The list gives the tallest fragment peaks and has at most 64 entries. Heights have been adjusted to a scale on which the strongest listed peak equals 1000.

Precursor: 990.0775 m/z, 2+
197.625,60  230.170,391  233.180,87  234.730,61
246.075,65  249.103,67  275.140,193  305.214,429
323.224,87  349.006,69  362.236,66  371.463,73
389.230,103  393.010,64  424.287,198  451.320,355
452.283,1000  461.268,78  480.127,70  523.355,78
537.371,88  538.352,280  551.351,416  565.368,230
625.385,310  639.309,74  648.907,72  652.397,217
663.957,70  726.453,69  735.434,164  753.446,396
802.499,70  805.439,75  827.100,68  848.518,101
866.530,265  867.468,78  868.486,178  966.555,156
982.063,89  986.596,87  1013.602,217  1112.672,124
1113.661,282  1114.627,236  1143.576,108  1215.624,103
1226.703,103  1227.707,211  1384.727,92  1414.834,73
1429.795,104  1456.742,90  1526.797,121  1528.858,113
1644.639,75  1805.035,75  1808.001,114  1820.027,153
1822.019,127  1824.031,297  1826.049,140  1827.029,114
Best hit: (tmtpro)-FVTTLFVNQSSK(tmtpro)
Match probability: 99%
Modifications: a TMTpro tag on the N-terminus and a TMTpro tag on K12; Chemical formula: C79[13C]14H149N17[15N]4O25; Calculated monoisotopic mass: 1978.1385 Da; Precursor mass error: +1.0 ppm; Intensity explained: 47%; Cleavages seen: 11 of 11; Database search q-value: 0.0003
Marked peaks: tag ion = 305.214; a1 = 424.287; y1 = 451.320; b1 = 452.283; a2 = 523.355; y2 = 538.352; b2 = 551.351; y3 = 625.385; b3 = 652.397; b4-H2O = 735.434; b4 = 753.446; b5-H2O = 848.518; b5 = 866.530; y6 = 966.555; b6 = 1013.602; b7 = 1112.672; b8 = 1226.703

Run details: Organism: Mus musculus. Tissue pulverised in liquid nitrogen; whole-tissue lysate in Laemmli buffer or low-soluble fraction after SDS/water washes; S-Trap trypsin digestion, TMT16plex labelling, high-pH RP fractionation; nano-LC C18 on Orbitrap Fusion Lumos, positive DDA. The enzyme used for digestion was trypsin. Spectrometer: Orbitrap Fusion Lumos.